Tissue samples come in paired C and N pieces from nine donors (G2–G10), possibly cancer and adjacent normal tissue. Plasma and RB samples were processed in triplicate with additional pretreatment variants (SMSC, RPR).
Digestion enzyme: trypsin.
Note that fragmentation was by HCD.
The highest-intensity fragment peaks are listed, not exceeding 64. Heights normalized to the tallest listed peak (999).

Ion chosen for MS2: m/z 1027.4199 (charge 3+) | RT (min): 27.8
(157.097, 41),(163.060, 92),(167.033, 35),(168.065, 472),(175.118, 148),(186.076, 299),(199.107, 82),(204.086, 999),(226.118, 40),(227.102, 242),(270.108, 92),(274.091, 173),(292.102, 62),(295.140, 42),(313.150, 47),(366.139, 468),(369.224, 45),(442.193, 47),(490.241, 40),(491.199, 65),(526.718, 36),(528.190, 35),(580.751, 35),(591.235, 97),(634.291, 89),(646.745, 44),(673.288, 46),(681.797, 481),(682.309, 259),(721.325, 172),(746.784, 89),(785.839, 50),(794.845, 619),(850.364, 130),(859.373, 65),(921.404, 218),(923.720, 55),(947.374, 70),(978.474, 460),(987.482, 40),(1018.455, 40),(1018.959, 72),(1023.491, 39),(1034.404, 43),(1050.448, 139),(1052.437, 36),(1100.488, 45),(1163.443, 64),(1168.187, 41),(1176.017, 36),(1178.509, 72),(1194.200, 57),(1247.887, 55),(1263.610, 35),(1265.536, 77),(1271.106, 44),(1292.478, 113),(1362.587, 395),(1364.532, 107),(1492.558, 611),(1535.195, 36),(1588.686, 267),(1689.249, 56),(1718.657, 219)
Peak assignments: 175.118 [y_1+]; 490.241 [y_3+]; 634.291 [y_5+]; 721.325 [y_6+]; 850.364 [y_7+]; 921.404 [y_8+]; 1050.448 [y_9+]; 1178.509 [y_10+]; 1265.536 [y_11+]; 1362.587 [y_12+]; 681.797 [y_12++]; 1588.686 [y_14+]; 794.845 [y_14++]; 859.373 [y_15++]; 923.720 [y_25+++]; 947.374 [b_9+]; 1034.404 [b_10+]; 1163.443 [b_11+]; 1292.478 [b_12+]; 646.745 [b_12++]; 1492.558 [b_14+]; 746.784 [b_14++]; 1718.657 [b_16+]; 580.751 [y_10-H2O++]; 673.288 [y_12-NH3++]; 785.839 [y_14-H2O++]; 199.107 [int(EP-CO)]; 226.118 [int(APG)]; 227.102 [int(EP)]; 270.108 [int(PGD)]; 295.140 [int(PSQ-H2O)]; 313.150 [int(PSQ)]; 442.193 [int(EPSQ)]
Suggested sequence: C[Pyro-carbamidomethyl]PAPGDTQHSEEAEPEPSQEAESGSWER
Probability correct: 60%
Observed mass: 3079.238 Da